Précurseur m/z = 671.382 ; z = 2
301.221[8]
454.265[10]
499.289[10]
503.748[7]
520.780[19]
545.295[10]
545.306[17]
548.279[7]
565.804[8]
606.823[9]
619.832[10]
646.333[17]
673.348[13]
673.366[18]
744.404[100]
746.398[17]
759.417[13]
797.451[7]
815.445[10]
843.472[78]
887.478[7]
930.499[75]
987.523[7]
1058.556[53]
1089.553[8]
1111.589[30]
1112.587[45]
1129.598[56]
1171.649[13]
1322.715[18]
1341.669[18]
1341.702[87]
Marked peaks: y4 = 545.306; y5 = 673.366; y6 = 744.404; y7 = 843.472; y8 = 930.499; y9 = 1058.556; y10 = 1129.598; b5 = 499.289; b8 = 797.451; y9-18^2 = 520.780; y10-18 = 1111.589
Possible peptides:
- LVAQSVAQQLER (almost certain)
Modified residues: none
Explained intensity: 57%
Bond coverage: 7 of 11
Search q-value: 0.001
Precursor neutral mass: 1340.749 Da
Specificity: one end was not made by the enzyme
Stretches of unproven order: L1-V2, Q9-R12

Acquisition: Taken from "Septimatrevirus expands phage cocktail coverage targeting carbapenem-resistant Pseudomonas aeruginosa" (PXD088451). Peptides were generated by digestion with trypsin. Data acquired on timsTOF HT.